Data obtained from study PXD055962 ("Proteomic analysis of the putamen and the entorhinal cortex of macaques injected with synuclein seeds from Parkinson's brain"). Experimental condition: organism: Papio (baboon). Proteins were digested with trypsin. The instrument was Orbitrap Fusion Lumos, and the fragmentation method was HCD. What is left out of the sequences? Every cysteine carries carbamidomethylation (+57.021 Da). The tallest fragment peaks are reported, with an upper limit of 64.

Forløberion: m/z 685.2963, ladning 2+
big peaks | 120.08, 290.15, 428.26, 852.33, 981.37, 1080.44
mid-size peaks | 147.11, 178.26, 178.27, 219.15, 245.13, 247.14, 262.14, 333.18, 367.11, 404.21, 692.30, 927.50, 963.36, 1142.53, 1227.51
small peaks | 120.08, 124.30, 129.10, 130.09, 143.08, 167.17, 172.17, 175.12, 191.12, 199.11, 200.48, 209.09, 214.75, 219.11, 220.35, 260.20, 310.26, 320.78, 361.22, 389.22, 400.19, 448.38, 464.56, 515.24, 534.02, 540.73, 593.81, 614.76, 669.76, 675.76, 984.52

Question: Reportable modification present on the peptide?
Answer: No, nothing to report.

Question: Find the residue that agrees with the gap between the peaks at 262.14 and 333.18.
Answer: gap=71.04; residue=alanine (A); residue mass=71.04

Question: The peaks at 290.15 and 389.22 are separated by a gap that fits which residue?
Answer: The spacing of 99.07 matches valine (V), whose residue mass is 99.07.

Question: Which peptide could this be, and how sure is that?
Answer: AAFVECCQAADK 0.99

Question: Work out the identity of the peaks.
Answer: imm. F 120.08, y1-H2O 129.10, y1-NH3 130.09, b2 143.08, y1 147.11, int(AF-CO) 191.12, int(AF) 219.11, int(FV-CO) 219.15, int(FV) 247.14, y2 262.14, b3 290.15, y3 333.18, a4 361.22, b4 389.22, y4 404.21, y5-NH3 515.24, y9++ 540.73, y6 692.30, y7 852.33, y8-H2O 963.36, y8 981.37, y9 1080.44, y10 1227.51